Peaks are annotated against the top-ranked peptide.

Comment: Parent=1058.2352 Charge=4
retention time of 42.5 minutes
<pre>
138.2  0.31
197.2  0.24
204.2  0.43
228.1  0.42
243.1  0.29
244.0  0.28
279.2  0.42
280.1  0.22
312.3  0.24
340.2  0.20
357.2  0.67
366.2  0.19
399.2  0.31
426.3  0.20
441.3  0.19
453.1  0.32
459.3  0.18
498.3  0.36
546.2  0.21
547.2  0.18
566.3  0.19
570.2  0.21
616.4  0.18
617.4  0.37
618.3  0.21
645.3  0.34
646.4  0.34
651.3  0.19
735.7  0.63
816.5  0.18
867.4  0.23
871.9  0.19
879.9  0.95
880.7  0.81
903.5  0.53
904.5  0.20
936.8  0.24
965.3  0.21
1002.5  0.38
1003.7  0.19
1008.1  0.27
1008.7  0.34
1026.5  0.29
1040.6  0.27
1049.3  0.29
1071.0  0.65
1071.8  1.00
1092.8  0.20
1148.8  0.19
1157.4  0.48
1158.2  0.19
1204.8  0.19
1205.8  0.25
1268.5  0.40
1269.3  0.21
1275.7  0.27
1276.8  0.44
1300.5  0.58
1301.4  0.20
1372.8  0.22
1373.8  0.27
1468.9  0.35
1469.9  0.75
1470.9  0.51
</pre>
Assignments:
- 312.3: y2 +HR
- 441.3: y3 +E
- 570.2: y4 +E
- 816.5: y6 +FV
- 903.5: y7 +S
- 1002.5: y8 +V
- 965.3: y16++
- 1071.0: y18++ +PD
- 1300.5: y22++
- 228.1: b2 +LN
- 357.2: b3 +E
- 651.3: y5-H2O
- 340.2: b3-NH3
- 867.4: y22+++ or a7
- 1373.8: y11 or b11
- 904.5: y7 M+1
- 1003.7: y8 M+1
Hits:
1) LNEIDFYEAFMEEPM[+15.9949]TIPDKPNSEEEIVSFVEEHR: leaning, 70%
2) LNEIDFYEAFM[+15.9949]EEPMTIPDKPNSEEEIVSFVEEHR: doubtful, 20%
From protein: Calsequestrin-1 (Casq1, O09165)
Precursor neutral mass: 4228.912 Da

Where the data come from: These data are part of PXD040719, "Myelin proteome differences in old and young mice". In terms of species, the sample is from Mus musculus. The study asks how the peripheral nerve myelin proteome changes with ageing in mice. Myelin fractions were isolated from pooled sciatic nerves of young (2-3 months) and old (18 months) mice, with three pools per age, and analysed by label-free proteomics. Recorded for this sample: strain: C57BL/6J; material: sciatic nerve myelin fraction (pooled nerves); extract: myelin isolated by sucrose gradient ultracentrifugation. Digestion protease: trypsin. Spectra were acquired by HCD fragmentation; the instrument was Orbitrap Fusion Lumos. Fragment masses are of low resolution, good to about 0.5 m/z.